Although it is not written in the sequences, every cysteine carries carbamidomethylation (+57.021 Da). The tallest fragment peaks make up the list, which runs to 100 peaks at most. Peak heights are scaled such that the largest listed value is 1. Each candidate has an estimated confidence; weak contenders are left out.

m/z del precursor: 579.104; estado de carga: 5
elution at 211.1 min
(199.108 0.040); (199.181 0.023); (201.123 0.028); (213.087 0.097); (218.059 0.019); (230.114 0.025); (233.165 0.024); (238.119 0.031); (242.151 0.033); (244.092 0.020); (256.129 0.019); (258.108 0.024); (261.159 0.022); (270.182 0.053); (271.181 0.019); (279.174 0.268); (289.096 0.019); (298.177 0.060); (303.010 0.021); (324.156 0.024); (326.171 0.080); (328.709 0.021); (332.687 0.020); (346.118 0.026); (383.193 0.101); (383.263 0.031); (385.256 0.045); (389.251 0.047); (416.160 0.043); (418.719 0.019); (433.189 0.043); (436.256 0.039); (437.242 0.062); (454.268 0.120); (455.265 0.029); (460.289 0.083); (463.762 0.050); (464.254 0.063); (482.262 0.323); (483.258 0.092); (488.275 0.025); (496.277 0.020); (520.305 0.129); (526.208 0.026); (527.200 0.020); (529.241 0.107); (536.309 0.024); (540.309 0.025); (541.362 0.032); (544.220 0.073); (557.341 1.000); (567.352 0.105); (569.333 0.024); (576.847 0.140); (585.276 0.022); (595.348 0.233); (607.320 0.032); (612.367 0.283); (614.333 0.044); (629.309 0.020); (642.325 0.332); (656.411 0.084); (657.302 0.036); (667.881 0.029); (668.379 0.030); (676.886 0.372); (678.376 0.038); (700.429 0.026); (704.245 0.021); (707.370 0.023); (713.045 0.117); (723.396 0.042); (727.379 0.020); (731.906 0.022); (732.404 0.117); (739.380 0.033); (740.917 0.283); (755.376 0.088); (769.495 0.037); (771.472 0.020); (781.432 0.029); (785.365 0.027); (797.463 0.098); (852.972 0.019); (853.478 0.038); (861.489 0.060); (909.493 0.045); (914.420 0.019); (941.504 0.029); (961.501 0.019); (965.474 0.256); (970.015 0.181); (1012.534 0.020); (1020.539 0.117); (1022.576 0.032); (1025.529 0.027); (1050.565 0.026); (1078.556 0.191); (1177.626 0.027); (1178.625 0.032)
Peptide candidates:
#1 PDLGVLCPTGCQLQEALLQQERPIR, secure
Modifications: only the fixed ones
Calculated mass: 2890.4793 Da
Cleavages seen: 19 of 24
Source protein: Fibrinogen beta chain (FGB, P02675)
Species: Homo sapiens
Interpreted peaks: 199.108 (int PT), 213.087 (b2), 218.059 (int GC), 230.114 (int QE-CO), 238.119 (int PTG-H2O), 242.151 (int QL), 256.129 (int PTG), 258.108 (int QE), 270.182 (int LGV), 271.181 (y4++), 289.096 (int CQ), 298.177 (a3), 326.171 (b3), 346.118 (int GCQ), 383.193 (b4), 383.263 (int LGVL), 385.256 (y3), 416.160 (int CPTG), 454.268 (a5), 463.762 (y7++), 464.254 (b5-H2O), 482.262 (b5), 520.305 (y8++), 541.362 (y4), 544.220 (int PTGCQ), 567.352 (a6), 576.847 (y9++), 595.348 (b6), 612.367 (y10++), 657.302 (int PTGCQL), 667.881 (y11-H2O++), 668.379 (y11-NH3++), 676.886 (y11++), 713.045 (y18+++), 727.379 (a7), 731.906 (y12-H2O++), 732.404 (y12-NH3++), 740.917 (y12++), 755.376 (b7), 781.432 (y6-NH3), 797.463 (y13++), 852.972 (y14-NH3++), 853.478 (y14-NH3++ isotope), 861.489 (y14++), 909.493 (y7-NH3), 941.504 (y15++), 961.501 (y16-NH3++), 970.015 (y16++), 1020.539 (y17++), 1022.576 (y8-NH3)

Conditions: The sample analysed here came from Homo sapiens. Recorded for this sample: material: high-grade serous ovarian tumour tissue; clinical group: high-grade serous ovarian cancer. For these spectra the fragmentation method was HCD.